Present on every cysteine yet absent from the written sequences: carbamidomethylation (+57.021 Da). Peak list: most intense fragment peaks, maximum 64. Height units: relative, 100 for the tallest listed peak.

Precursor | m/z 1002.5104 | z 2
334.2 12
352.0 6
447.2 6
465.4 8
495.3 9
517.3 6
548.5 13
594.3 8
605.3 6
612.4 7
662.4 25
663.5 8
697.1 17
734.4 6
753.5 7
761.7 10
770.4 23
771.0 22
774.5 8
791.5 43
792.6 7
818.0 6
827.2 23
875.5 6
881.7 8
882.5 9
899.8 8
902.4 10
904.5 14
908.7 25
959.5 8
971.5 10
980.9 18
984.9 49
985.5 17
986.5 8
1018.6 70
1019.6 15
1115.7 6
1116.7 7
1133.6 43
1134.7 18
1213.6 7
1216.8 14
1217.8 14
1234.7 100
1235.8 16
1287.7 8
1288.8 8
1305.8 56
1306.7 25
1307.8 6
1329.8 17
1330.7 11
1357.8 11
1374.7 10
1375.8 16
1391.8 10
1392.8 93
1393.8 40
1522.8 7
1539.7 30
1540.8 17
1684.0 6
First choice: TSYLFSATDNIENNIK(+8)R(+10) [confident, 99%]
PTMs: a heavy SILAC label on K16 and a heavy SILAC label on R17
Monoisotopic mass: 2003.0079 Da
Error: -0.8 ppm
Intensity explained: 75%
Cleavages seen: 12 of 16
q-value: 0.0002
Source protein: Peptidase M16 family protein (NWMN_1188, A0A0H3K8A8)
Order not shown by the fragments: T1-S2, N14-R17
What each peak is:
548.5 y4
662.4 y5
791.5 y6
904.5 y7
1018.6 y8
1133.6 y9
1234.7 y10
1305.8 y11
1392.8 y12
697.1 y12²⁺
1539.7 y13
827.2 y14²⁺
908.7 y15²⁺
465.4 b4
612.4 b5
770.4 b7
986.5 b9
1213.6 b11
774.5 y6-NH3
1115.7 y9-H2O
1116.7 y9-NH3
1216.8 y10-H2O
1287.7 y11-H2O
1374.7 y12-H2O
1375.8 y12-NH3
1522.8 y13-NH3
761.7 y13-H2O²⁺
818.0 y14-H2O²⁺
334.2 b3-H2O
447.2 b4-H2O
594.3 b5-H2O
663.5 y5 iso1
792.6 y6 iso1
1019.6 y8 iso1
1134.7 y9 iso1
1235.8 y10 iso1
1306.7 y11 iso1
1393.8 y12 iso1
1540.8 y13 iso1

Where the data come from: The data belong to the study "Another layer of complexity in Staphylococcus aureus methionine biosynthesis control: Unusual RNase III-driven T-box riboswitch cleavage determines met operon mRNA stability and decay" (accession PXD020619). The sample is from Staphylococcus aureus subsp. aureus str. Newman. Sample details: strain: Newman; material: cells; medium: chemically defined medium without methionine; treatment: methionine addition after methionine deprivation; dose: 10 mM methionine. Digest: trypsin. MS2 resolution: low (0.5 m/z tolerance).